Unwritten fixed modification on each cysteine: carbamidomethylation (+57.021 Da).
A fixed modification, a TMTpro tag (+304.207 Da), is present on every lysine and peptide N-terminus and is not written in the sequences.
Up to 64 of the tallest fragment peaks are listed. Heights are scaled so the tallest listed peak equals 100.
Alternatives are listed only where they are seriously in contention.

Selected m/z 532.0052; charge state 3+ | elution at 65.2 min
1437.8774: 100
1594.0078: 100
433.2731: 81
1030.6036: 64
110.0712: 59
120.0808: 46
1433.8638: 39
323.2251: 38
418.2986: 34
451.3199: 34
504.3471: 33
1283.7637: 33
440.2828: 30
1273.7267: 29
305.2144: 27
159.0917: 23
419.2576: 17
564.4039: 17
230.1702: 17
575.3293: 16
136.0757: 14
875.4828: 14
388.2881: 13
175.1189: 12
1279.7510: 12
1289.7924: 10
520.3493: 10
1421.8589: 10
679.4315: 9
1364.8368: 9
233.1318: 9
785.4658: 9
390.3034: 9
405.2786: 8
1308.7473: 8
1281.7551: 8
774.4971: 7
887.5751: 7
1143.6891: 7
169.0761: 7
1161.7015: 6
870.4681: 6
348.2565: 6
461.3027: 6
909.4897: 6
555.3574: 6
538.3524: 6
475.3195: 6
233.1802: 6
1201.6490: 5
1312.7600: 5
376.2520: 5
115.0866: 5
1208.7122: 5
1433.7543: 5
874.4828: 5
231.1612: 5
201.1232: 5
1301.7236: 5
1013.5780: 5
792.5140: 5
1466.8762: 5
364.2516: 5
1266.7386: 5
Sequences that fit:
* RMPLLDIK	0.85
* MPLRLDIK	0.15
Modifications: only the fixed ones
Calculated monoisotopic mass: 1592.9933 Da
Matched intensity: 26%
Backbone bonds with an ion: 5 of 7
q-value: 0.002
Source protein: Small integral membrane protein 29 (Smim29, A0A0G2K1X2)
Protein positions: 225-232
Observed mass: 1592.994 Da
Stretches of unproven order: M2-L4
Ion assignments (top candidate):
m/z 231.1612: b1++
m/z 305.2144: intact tag
m/z 451.3199: y1
m/z 564.4039: y2
m/z 575.3293: b2-NH3
m/z 679.4315: y3
m/z 774.4971: y4-H2O
m/z 785.4658: b4-NH3
m/z 792.5140: y4
m/z 1013.5780: b6-NH3
m/z 1030.6036: b6
m/z 1143.6891: b7
m/z 1594.0078: p

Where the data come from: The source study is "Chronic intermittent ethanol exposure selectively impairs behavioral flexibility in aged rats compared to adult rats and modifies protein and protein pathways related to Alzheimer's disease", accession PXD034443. The sample comes from Rattus norvegicus. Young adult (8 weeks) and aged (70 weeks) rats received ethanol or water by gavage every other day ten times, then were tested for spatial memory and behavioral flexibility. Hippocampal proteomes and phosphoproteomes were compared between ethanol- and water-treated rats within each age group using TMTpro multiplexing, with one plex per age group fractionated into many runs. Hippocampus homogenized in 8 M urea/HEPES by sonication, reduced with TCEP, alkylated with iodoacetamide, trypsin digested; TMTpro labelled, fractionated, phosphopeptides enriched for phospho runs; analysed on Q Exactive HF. Recorded for this sample: material: hippocampus; time: young adult (8 weeks old at start); tmt mix: ethanol gavage and water gavage rats; fraction: 21. Protease used: trypsin. Instrument: Q Exactive HF.